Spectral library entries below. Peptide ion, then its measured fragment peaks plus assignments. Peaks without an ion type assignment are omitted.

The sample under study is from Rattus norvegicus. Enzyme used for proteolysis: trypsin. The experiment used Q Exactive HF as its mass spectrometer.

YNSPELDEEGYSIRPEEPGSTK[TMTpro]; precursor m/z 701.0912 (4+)
1. 136.076; 999 <imm Y>
2. 155.082; 151 <int(PG)>
3. 157.097; 86 <int(SP-28)>
4. 185.092; 80 <int(SP)>
5. 199.108; 136 <int(PE-28)>
6. 227.103; 325 <int(PE)>
7. 245.077; 96 <int(DE)>
8. 250.119; 75 <a2>
9. 261.087; 126 <b2-17>
10. 278.114; 432 <b2>
11. 296.124; 99 <int(SPE-18)>
12. 305.215; 76 <cleaved tag>
13. 314.135; 151 <int(SPE)>
14. 340.187; 104 <int(PEL)>
15. 365.146; 150 <b3>
16. 451.320; 808 <y1>
17. 455.214; 214 <int(PELD)>
18. 552.368; 587 <y2>
19. 639.400; 216 <y3>
20. 696.422; 313 <y4>
21. 775.464; 162 <y5-18>
22. 793.474; 369 <y5>
23. 1304.714; 74 <y9>
24. 1417.798; 144 <y10>
25. 1486.820; 150 <y11-18>
26. 1504.829; 485 <y11>
27. 1667.893; 187 <y12>
28. 1706.904; 226 <y13-18>
29. 1724.914; 429 <y13>
30. 1835.946; 87 <y14-18>
31. 1853.956; 131 <y14>
32. 1964.989; 80 <y15-18>
33. 1982.999; 86 <y15>
34. 2080.014; 102 <y16-18>
35. 2098.029; 110 <y16>
36. 2193.102; 92 <y17-18>
Match confidence: 99%

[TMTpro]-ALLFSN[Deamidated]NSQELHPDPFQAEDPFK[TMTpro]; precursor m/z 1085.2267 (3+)
1. 110.071; 376 <imm H>
2. 120.081; 111 <imm F>
3. 305.215; 88 <cleaved tag>
4. 376.252; 190 <b1>
5. 451.321; 248 <y1>
6. 489.336; 188 <b2>
7. 598.390; 56 <y2>
8. 602.420; 256 <b3>
9. 688.294; 86 <int(PFQAED)>
10. 695.442; 999 <y3>
11. 749.489; 237 <b4>
12. 810.469; 165 <y4>
13. 836.522; 76 <b5>
14. 939.511; 84 <y5>
15. 951.549; 144 <b6>
16. 1010.550; 132 <y6>
17. 1065.592; 136 <b7>
18. 1152.623; 75 <b8>
19. 1280.122; 151 <b20(2+)>
20. 1382.732; 420 <y9>
21. 1409.725; 401 <b10>
22. 1522.810; 298 <b11>
23. 1594.810; 385 <y11>
24. 1631.876; 138 <a12>
25. 1659.869; 225 <b12>
26. 1731.865; 109 <y12>
27. 1871.949; 354 <b14>
28. 3253.668; 830 <precursor>
Match confidence: 98%

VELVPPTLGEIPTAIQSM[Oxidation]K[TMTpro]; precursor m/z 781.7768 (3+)
1. 171.113; 39 <int(LG)>
2. 181.097; 94 <int(PT-18)>
3. 199.108; 50 <int(PT)>
4. 201.123; 158 <a2>
5. 229.118; 999 <b2>
6. 242.150; 42 <int(IQ)>
7. 252.135; 90 <int(PTA-18)>
8. 270.146; 97 <int(PTA)>
9. 296.161; 98 <int(PPT)>
10. 305.215; 49 <cleaved tag>
11. 342.203; 766 <b3>
12. 383.230; 63 <int(IPTA)>
13. 409.245; 108 <int(PPTL)>
14. 413.276; 86 <a4>
15. 441.271; 71 <b4>
16. 451.320; 393 <y1>
17. 498.256; 81 <int(PTLGE)>
18. 534.357; 165 <y2-64>
19. 595.309; 547 <int(PPTLGE)>
20. 598.358; 173 <y2>
21. 611.340; 68 <int(PTLGEI)>
22. 621.389; 413 <y3-64>
23. 685.388; 506 <y3>
24. 749.448; 217 <y4-64>
25. 795.435; 161 <y4-18>
26. 796.419; 110 <y4-17>
27. 813.446; 307 <y4>
28. 862.532; 75 <y5-64>
29. 926.530; 95 <y5>
30. 997.568; 37 <y6>
31. 1131.671; 405 <y8-64>
32. 1148.656; 41 <b11>
33. 1195.668; 302 <y8>
34. 1308.754; 43 <y9>
35. 1839.055; 395 <y15-64>
36. 1885.037; 57 <y15-18>
37. 1903.054; 323 <y15>
Match confidence: 99%